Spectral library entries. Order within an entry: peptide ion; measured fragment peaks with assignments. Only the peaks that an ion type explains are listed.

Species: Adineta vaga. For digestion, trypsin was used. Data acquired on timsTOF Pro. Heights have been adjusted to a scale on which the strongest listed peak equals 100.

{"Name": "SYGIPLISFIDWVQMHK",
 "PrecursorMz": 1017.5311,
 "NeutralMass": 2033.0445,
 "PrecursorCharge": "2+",
 "peak_list": [[2034.054,60,"precursor"],[1613.857,100,"y13"],[1595.841,12,"y13-H2O"],[1403.706,29,"y11"],[1290.624,22,"y10"],[1203.598,8,"y9"],[1056.525,16,"y8"],[943.447,26,"y7"],[828.416,22,"y6"],[744.428,21,"b7"],[671.414,12,"int(PLISFI)"],[631.344,9,"b6"],[613.333,13,"b6-H2O"],[558.331,10,"int(PLISF)"],[543.269,6,"y4"],[518.262,11,"b5"],[500.246,6,"b5-H2O"],[421.212,9,"b4"],[393.213,24,"a4"],[376.189,8,"int(FID)"],[324.227,11,"int(IPL)"],[308.125,67,"b3"],[223.111,10,"a2"]]}
Estimated probability: 98%

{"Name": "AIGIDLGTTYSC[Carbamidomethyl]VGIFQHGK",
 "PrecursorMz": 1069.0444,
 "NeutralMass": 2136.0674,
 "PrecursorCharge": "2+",
 "peak_list": [[2137.075,100,"precursor"],[1952.962,7,"y18"],[1396.677,1,"y12"],[1295.614,3,"y11"],[1132.554,2,"y10"],[885.493,2,"y8"],[834.417,1,"y15(2+)"],[824.447,2,"b9-H2O"],[786.431,6,"y7"],[723.401,1,"b8-H2O"],[616.320,6,"y5"],[583.347,3,"b6"],[555.350,1,"a6"],[470.264,5,"b5"],[452.254,1,"b5-H2O"],[355.233,1,"b4"],[327.243,2,"a4"]]}
Estimated probability: 99%

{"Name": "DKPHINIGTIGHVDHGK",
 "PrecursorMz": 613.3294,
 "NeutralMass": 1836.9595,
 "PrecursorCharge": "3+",
 "peak_list": [[1837.971,100,"precursor"],[1705.937,3,"y16-NH3"],[1691.867,3,"b16"],[1634.829,5,"b15"],[1606.839,3,"a15"],[1594.848,81,"y15"],[1576.836,16,"y15-H2O"],[1497.789,21,"b14"],[1479.776,3,"b14-H2O"],[1382.752,3,"b13"],[1360.734,15,"y13"],[1342.720,4,"y13-H2O"],[1283.690,3,"b12"],[1247.649,13,"y12"],[1229.628,3,"y12-H2O"],[1146.628,3,"b11"],[1133.613,5,"y11"],[1020.523,8,"y10"],[976.520,9,"b9"],[963.498,2,"y9"],[958.508,3,"b9-H2O"],[875.477,5,"b8"],[862.455,10,"y8"],[818.447,4,"b7"],[749.370,28,"y7"],[731.363,4,"y7-H2O"],[705.367,5,"b6"],[692.349,12,"y6"],[632.352,4,"int(PHINIG)"],[607.324,11,"precursor-H2O(3+)"],[575.325,7,"y16(3+) 13C"],[574.986,4,"y16(3+)"],[555.288,10,"y5"],[499.937,5,"y14(3+)"],[456.221,5,"y4"],[341.193,7,"y3"],[235.119,5,"int(PH)"]]}
Estimated probability: 99%